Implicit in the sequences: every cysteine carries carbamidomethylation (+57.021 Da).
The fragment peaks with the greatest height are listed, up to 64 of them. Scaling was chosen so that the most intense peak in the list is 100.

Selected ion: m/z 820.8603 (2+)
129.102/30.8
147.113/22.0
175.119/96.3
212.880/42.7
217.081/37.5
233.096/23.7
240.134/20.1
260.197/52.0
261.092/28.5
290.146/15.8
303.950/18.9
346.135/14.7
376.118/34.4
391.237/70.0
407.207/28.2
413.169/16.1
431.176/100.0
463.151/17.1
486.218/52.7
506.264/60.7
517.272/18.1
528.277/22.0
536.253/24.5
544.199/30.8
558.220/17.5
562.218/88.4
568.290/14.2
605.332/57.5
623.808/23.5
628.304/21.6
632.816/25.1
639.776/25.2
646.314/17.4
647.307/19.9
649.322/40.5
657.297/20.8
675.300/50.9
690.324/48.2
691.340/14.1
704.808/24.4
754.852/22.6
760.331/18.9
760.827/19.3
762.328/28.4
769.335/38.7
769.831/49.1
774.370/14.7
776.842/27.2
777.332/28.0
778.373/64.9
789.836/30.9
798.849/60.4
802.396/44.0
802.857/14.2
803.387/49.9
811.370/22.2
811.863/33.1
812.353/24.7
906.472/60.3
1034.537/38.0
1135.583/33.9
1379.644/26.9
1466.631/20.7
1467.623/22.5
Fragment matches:
mz,ion
175.119,y1
778.373,y6
906.472,y7
690.324,y11^2
649.322,y5
1034.537,y8
376.118,b3
1135.583,y9
811.863,parent-NH3^2
261.092,b2
407.207,y3
1379.644,y11
632.816,y10^2
536.253,y4
233.096,a2
623.808,y10-H2O^2
754.852,y12^2
811.370,parent-H2O^2
568.290,y9^2
Rank 1: MEDETQKELETMR at M+1
Confidence in the match: probable, 90%
Modified residues: none
Chemical formula: C65H110N18O27S2
Calculated monoisotopic mass: 1638.7229 Da
Explained intensity: 32%
Protein: Phosphatidylinositol transfer protein beta isoform (PITPNB, P48739)
Organism: Homo sapiens

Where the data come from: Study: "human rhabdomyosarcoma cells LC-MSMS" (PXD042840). Sample from Homo sapiens. Sample details: run type: blank. Digestion of the proteins employed trypsin. Data were collected with HCD fragmentation on Q Exactive HF.